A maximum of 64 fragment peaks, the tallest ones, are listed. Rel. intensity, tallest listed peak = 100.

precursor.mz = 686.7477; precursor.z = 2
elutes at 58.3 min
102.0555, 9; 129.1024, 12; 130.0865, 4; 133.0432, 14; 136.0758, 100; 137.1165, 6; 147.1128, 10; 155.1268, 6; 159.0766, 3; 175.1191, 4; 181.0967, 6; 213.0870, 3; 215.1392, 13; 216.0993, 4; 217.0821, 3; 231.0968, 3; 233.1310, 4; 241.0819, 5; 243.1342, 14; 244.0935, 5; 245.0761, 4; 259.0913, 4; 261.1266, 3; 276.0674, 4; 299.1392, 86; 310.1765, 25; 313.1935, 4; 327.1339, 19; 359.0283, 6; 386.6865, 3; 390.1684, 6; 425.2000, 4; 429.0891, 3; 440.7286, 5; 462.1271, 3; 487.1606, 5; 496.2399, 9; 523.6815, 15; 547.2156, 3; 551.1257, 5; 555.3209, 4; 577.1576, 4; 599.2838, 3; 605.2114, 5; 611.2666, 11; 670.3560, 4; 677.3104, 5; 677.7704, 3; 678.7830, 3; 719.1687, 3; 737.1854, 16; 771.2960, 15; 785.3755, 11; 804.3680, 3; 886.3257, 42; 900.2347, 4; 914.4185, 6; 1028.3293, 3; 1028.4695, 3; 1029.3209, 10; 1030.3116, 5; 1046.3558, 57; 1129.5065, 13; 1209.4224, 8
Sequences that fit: {"YYC(+57.02)N(+0.98)C(+57.02)DADYK": 0.99}
Mods: carbamidomethylation on C3, deamidation on N4 and carbamidomethylation on C5; Molecular formula: C58H77N13O22S2; Mass error: +4.4 ppm; Bond coverage: 9 of 9; Protein's organism: Homo sapiens; Observed mass: 1371.481 Da; Residues the ladder does not order: none
Fragment matches: 129.1024 = y1-H2O; 130.0865 = y1-NH3; 133.0432 = C(cam) immonium; 136.0758 = Y immonium; 147.1128 = y1; 276.0674 = internal C(+57.02)N(+0.98); 299.1392 = a2; 310.1765 = y2; 327.1339 = b2; 425.2000 = y3; 462.1271 = internal N(+0.98)C(+57.02)DA; 487.1606 = b3; 496.2399 = y4; 523.6815 = y8++; 551.1257 = internal C(+57.02)N(+0.98)C(+57.02)D; 605.2114 = y9++; 611.2666 = y5; 771.2960 = y6; 886.3257 = y7; 1029.3209 = y8-NH3; 1046.3558 = y8; 1209.4224 = y9

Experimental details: The analysed material came from Homo sapiens. Recorded for this sample: material: prostate tissue, FFPE radical prostatectomy; extract: whole cell protein extract, FASP digest; method: super-SILAC spike-in, SAX fractionation, Q Exactive. Digestion: trypsin. The method of fragmentation was HCD.